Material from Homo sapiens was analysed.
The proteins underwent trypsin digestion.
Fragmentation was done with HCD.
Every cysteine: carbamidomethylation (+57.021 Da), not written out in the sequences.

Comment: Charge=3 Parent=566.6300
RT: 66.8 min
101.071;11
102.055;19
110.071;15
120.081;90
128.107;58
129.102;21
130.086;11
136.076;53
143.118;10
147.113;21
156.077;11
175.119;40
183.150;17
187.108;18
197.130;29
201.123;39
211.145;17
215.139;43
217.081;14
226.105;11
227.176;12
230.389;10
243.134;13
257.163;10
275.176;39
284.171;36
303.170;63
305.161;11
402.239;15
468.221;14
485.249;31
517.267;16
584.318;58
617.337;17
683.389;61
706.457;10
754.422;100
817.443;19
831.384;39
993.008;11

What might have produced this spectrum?
(ac)-LFVDGQEIAVVYFR
Assignment confidence: strong
Other possibilities: nothing close

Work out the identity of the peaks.
754.42 y(6)
120.08 immonium F
303.17 b(2)
683.39 y(5)
584.32 y(4)
128.11 a(1)
136.08 immonium Y
175.12 y(1)
831.38 b(7)
275.18 a(2)
485.25 y(3)
102.06 immonium E
517.27 b(4)
402.24 b(3)
468.22 y(3)-NH3
243.13 y(3)++
305.16 y(2)-NH3
101.07 immonium Q

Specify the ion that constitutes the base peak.
That's y(6) at m/z 754.422, in other words the last 6 residues (AVVYFR), charge 1+.